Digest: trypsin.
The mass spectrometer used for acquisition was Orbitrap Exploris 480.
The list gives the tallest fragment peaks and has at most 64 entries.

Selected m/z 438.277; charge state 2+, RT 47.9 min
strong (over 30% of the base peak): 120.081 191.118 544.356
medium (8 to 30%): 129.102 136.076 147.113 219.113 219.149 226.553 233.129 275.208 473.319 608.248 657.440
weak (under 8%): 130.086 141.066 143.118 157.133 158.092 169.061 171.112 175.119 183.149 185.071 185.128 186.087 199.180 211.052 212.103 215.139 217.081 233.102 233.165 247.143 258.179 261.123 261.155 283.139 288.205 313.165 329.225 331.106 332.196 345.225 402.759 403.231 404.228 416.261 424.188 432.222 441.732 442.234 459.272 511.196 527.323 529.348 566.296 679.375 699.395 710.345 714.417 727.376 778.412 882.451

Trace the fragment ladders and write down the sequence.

The 2+ precursor at m/z 438.277 corresponds to a neutral mass of 874.539 Da.

Reading from the C-terminal end, the y series starts at water plus a proton (19.018):
y1 175.119: +156.101 = R
y2 288.205: +113.086 = L/I
y3 416.261: +128.056 = Q
y4 544.356: +128.095 = K
y5 657.440: +113.084 = L/I
Difference between MH+ and the last y ion: 218.11 = maybe A + F; order not shown

b series (read from the N-terminus; start 1.007, a proton):
b2 219.113: +218.106 = maybe A + F; order not shown
b3 332.196: +113.083 = L/I

Partial sequence: <gap 218.106>LKQLR. L = Leu or Ile.

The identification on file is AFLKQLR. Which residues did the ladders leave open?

218.106: AF, 218.106 by calculation
Calculated mass 874.539 Da; observed 874.539 Da.

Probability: 0.99
Identified fragments:
m/z 120.081: F immonium
m/z 158.092: y1-NH3
m/z 175.119: y1
m/z 191.118: a2
m/z 219.113: b2
m/z 288.205: y2
m/z 329.225: y5(2+)
m/z 332.196: b3
m/z 402.759: y6(2+)
m/z 416.261: y3
m/z 544.356: y4
m/z 657.440: y5